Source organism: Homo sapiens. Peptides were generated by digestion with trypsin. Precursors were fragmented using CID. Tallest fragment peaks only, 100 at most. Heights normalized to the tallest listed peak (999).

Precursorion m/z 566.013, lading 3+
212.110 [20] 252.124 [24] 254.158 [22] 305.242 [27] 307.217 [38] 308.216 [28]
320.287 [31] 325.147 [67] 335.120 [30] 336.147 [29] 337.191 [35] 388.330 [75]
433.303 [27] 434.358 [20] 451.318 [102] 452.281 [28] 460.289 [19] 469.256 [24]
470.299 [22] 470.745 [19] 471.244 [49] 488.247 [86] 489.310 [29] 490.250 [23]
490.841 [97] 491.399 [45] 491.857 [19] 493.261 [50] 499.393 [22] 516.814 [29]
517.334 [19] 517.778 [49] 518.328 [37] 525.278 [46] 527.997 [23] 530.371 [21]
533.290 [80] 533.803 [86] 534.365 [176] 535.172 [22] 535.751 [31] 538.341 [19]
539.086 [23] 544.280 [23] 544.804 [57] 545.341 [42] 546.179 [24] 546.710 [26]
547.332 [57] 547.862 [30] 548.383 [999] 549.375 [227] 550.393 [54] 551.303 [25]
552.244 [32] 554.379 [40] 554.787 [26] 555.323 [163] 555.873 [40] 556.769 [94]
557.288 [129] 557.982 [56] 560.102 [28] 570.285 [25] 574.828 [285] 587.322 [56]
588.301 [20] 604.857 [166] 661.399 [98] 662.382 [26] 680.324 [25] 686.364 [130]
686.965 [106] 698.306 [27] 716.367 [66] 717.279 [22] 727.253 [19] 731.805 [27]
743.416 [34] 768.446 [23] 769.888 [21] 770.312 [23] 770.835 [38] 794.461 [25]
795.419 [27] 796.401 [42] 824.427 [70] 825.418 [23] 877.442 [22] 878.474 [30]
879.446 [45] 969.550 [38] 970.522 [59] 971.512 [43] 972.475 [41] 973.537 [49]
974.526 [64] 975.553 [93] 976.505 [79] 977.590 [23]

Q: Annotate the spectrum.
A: y(1) = 451.318, y(2) = 548.383, y(3)(2+) = 490.841, y(8)(3+) = 527.997, b(2) = 212.110, b(4) = 488.247, b(5) = 587.322, b(6) = 716.367, b(7)(2+) = 574.828, y(2)-H2O = 530.371, b(5)-NH3 = 570.285

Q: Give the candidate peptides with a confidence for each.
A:
1. NPLYVEK[TMTpro]PK[TMTpro] - very high